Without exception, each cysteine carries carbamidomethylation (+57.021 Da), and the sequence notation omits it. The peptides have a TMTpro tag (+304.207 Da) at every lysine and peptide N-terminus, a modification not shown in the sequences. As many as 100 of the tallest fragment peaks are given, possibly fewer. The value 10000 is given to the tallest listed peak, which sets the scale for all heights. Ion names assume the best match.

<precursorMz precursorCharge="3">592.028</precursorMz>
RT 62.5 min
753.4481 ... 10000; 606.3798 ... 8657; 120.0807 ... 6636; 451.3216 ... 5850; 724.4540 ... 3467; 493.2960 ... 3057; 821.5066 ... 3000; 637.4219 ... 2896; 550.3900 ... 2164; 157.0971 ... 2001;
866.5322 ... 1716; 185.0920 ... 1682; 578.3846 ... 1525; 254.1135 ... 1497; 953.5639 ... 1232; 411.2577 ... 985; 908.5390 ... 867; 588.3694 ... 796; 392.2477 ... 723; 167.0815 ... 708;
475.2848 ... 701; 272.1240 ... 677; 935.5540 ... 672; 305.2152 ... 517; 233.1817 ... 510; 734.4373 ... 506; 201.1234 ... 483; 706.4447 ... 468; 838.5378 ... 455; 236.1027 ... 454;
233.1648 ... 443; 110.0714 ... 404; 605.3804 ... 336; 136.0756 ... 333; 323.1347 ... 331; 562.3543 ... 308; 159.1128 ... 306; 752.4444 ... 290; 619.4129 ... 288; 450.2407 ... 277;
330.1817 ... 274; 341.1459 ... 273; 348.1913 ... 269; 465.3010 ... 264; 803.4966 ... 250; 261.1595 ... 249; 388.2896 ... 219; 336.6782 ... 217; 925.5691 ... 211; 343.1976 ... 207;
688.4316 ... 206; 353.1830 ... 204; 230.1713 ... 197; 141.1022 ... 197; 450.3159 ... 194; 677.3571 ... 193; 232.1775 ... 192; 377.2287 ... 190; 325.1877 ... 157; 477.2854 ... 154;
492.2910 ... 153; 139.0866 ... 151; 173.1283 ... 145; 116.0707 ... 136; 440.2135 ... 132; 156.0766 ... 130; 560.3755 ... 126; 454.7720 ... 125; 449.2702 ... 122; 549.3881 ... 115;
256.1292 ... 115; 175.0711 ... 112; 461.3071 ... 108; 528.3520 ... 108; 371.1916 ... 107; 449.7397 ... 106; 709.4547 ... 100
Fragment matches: 451.3216 y1 +K, 550.3900 y2 +V, 637.4219 y3 +S, 724.4540 y4 +S, 821.5066 y5 +P, 411.2577 y5(2+), 908.5390 y6 +S, 454.7720 y6(2+), 392.2477 b1 +S, 493.2960 b2 +T, 606.3798 b3 +I, 753.4481 b4 +F, 866.5322 b5 +I, 953.5639 b6 +S, 619.4129 y3-H2O, 706.4447 y4-H2O, 803.4966 y5-H2O, 475.2848 b2-H2O, 588.3694 b3-H2O, 935.5540 b6-H2O, 465.3010 a2, 578.3846 a3, 838.5378 a5, 925.5691 a6, 157.0971 int(SP-CO), 167.0815 int(SP-H2O), 173.1283 int(IS-CO), 175.0711 int(SS), 185.0920 int(SP), 201.1234 int(IS), 233.1648 int(IF-CO), 254.1135 int(SPS-H2O), 261.1595 int(IF), 272.1240 int(SPS), 330.1817 int(FIS-H2O), 348.1913 int(FIS), 371.1916 int(PSSV), 120.0807 immonium F, 305.2152 whole tag
First choice: STIFISPSSVK
Probability: 99%
Modifications: only the fixed ones
Theoretical neutral mass: 1773.0533 Da
Matched intensity: 89%
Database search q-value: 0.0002
Protein match: Protein ITPRID2 (ITPRID2, P28290)
Species: Homo sapiens
Measured neutral mass: 1773.062 Da
Order not fixed by the main ion series: none

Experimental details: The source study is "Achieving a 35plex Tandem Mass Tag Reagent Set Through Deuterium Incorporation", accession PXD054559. The biological source of the sample is Homo sapiens. Sample details: material: cells. The digestion used trypsin. Fragmented by HCD.